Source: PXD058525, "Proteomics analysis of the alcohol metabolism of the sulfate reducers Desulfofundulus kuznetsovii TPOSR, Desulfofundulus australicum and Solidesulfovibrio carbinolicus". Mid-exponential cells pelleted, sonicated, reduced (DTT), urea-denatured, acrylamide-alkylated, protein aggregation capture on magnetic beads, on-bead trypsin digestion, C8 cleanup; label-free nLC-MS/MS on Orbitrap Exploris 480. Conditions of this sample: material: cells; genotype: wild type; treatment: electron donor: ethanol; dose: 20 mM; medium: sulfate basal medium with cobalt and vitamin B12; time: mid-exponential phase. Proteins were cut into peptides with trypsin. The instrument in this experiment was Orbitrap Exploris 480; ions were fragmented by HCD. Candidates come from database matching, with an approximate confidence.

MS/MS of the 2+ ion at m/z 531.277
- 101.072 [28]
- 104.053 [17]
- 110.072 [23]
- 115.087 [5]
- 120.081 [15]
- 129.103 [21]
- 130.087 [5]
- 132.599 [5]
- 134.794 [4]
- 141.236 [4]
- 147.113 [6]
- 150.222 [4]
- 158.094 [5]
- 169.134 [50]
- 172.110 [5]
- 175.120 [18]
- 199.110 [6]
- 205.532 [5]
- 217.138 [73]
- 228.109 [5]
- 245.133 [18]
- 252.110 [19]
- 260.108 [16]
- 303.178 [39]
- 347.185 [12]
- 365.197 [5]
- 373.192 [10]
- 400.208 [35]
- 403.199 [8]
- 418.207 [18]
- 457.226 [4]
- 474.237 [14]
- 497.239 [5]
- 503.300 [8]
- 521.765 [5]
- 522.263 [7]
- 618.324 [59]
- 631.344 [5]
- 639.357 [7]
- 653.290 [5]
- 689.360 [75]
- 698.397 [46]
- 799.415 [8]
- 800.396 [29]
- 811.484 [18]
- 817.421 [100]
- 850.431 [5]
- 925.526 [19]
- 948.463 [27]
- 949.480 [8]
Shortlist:
1) IMQASLDGAR (prob. 99%)
Formula: C43H76N14O15S
Matched intensity: 61%
Observed mass: 1060.539 Da
Identified fragments:
- y8, 817.421
- y7, 689.360
- a2, 217.138
- y6, 618.324
- y3, 303.178
- y8-H2O++, 400.208
- y8-NH3, 800.396
- imm(Q), 101.072
- y9, 948.463
- y1, 175.120
- y4, 418.207
- b2, 245.133
- imm(M), 104.053
- int MQ, 260.108
- b3, 373.192
- y8-H2O, 799.415
- y1-NH3, 158.094